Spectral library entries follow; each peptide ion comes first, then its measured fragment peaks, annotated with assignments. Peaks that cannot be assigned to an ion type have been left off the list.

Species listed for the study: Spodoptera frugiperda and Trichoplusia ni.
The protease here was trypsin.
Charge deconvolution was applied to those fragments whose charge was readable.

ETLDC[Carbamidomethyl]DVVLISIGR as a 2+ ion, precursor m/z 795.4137
175.119 56 y1
203.103 18 a2
213.087 58 b2-H2O
231.097 26 b2
232.141 29 y2
326.174 19 b3-H2O
345.224 16 y3
391.091 28 internal DC[Carbamidomethyl]D
432.257 100 y4
441.198 28 b4-H2O
545.342 54 y5
658.424 72 y6
757.492 96 y7
856.562 58 y8
971.587 54 y9
1131.620 50 y10
1246.648 84 y11
Estimated confidence: 90%
Runners-up: ETIDC[Carbamidomethyl]DVVLISIGR	10%

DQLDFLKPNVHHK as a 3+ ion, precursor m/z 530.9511
110.072 51 imm H
120.081 54 imm F
129.102 94 y1-H2O
130.086 6 y1-NH3
147.113 9 y1
201.123 4 internal LD-CO
212.103 4 internal PN
216.098 7 a2
226.082 17 b2-H2O
227.066 29 b2-NH3
229.118 14 internal LD
235.107 22 internal DF-CO
242.186 13 internal LK
244.093 68 b2
263.102 24 internal DF
266.161 19 y2-H2O
275.124 13 internal HH
284.171 25 y2
311.171 7 internal PNV
340.150 4 b3-NH3
357.178 4 b3
376.186 26 internal LDF
421.232 14 y3
439.267 3 internal KPNV
448.230 21 internal PNVH
455.176 3 b4-NH3
520.298 4 y4
585.289 16 internal PNVHH
634.343 5 y5
731.394 100 y6
859.489 30 y7
972.573 4 y8
1119.641 11 y9
1216.655 3 y10-H2O
1234.666 12 y10
1347.748 6 y11
Estimated confidence: 99%